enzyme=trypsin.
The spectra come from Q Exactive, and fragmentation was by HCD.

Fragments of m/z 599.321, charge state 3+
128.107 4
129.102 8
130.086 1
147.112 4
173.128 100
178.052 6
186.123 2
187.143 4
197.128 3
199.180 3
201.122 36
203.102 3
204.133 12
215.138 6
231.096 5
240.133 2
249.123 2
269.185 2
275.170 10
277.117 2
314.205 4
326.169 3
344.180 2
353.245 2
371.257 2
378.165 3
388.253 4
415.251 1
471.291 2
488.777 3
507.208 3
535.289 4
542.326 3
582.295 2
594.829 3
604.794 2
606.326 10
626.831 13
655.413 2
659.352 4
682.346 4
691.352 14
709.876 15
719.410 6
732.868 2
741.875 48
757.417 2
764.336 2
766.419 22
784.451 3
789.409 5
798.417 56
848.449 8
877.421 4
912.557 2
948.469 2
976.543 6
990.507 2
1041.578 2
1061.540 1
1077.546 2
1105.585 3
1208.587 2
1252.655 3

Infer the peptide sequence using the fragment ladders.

From precursor m/z 599.321 and charge 3+, the neutral mass comes to 1794.941 Da.

y ions: C-terminus first, starting mass water plus a proton (19.018):
y1 147.112: +128.094 = K
y2 204.133: +57.021 = G
y3 275.170: +71.037 = A
y4 388.253: +113.083 = L/I
y5 535.289: +147.036 = M(+15.99)
y6 606.326: +71.037 = A
y7 719.410: +113.084 = L/I
y8 848.449: +129.039 = E
y9 976.543: +128.094 = K
y10 1105.585: +129.042 = E
y11 1252.655: +147.070 = F
Beyond the last y ion, up to the whole peptide (MH+): 543.29 = a gap that this step does not resolve

b ladder as read from the N-terminus, with a proton (1.007) as the base:
b2 201.122: +200.115 = a gap that may be L/I + S, or T + V (this step gives no order)
b3 314.205: +113.083 = L/I
b4 415.251: +101.046 = T
b 1077.546: +662.295 = a gap that this step does not resolve

Given the precursor mass, the b ion at 415.251 and the y ion at 1252.655 break bonds that are 129.05 apart: E

Putting the steps together: {200.115}LTEFEKELAM[Oxidation]LAGK. This is not a full sequence. Leu and Ile weigh the same, so both are written L.

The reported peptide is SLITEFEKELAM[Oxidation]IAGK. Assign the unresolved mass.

The gap of 200.115 is SL, calculated 200.116.
Its calculated mass is 1794.944 Da, and the precursor gives 1794.941.

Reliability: 0.99
Interpreted peaks:
129.102,y1-H2O
130.086,y1-NH3
147.112,y1
173.128,a2
186.123,y2-H2O
187.143,internal-IT-CO
197.128,internal-IT-H2O
201.122,b2
203.102,internal-TE-CO
204.133,y2
215.138,internal-IT
231.096,internal-TE
249.123,internal-EF-CO
275.170,y3
277.117,internal-EF
314.205,b3
326.169,internal-ITE-H2O
344.180,internal-ITE
378.165,internal-TEF
388.253,y4
415.251,b4
471.291,y5-CH4SO
488.777,y9++
507.208,internal-TEFE
535.289,y5
542.326,y6-CH4SO
594.829,y11-CH4SO++
606.326,y6
626.831,y11++
655.413,y7-CH4SO
659.352,y12-CH4SO++
682.346,y12-H2O++
691.352,y12++
709.876,y13-CH4SO++
719.410,y7
732.868,y13-H2O++
741.875,y13++
766.419,y14-CH4SO++
784.451,y8-CH4SO
789.409,y14-H2O++
798.417,y14++
848.449,y8
976.543,y9
1077.546,b9
1105.585,y10
1252.655,y11